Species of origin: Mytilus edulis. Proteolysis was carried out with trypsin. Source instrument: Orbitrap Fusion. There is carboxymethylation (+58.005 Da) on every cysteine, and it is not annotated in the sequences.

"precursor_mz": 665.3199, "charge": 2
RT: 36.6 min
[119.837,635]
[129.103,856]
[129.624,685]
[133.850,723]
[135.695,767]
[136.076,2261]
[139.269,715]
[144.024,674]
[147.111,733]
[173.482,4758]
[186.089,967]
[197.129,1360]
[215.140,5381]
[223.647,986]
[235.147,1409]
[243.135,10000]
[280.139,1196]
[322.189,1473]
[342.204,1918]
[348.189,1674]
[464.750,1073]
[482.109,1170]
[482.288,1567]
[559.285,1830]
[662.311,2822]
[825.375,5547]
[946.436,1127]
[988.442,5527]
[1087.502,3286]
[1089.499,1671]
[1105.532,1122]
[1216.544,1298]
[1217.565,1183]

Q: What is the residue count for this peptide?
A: Length: 12 residues.

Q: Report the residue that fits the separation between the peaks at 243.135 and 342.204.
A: The spacing comes out at 99.069. That corresponds to valine (V), residue mass 99.068.

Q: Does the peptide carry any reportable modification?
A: No.

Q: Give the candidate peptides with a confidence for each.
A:
1. IEVYYNEASGGK [firm, 99%]

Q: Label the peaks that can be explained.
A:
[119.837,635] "?"
[129.103,856] "y1-H2O+"
[129.624,685] "?"
[133.850,723] "?"
[135.695,767] "?"
[136.076,2261] "Imm-Y"
[139.269,715] "?"
[144.024,674] "?"
[147.111,733] "y1+"
[173.482,4758] "?"
[186.089,967] "?"
[197.129,1360] "?"
[215.140,5381] "a2+"
[223.647,986] "?"
[235.147,1409] "?"
[243.135,10000] "b2+"
[280.139,1196] "?"
[322.189,1473] "?"
[342.204,1918] "b3+"
[348.189,1674] "y4+"
[464.750,1073] "?"
[482.109,1170] "?"
[482.288,1567] "?"
[559.285,1830] "?"
[662.311,2822] "y7+"
[825.375,5547] "y8+"
[946.436,1127] "?"
[988.442,5527] "y9+"
[1087.502,3286] "y10+"
[1089.499,1671] "?"
[1105.532,1122] "?"
[1216.544,1298] "y11+"
[1217.565,1183] "?"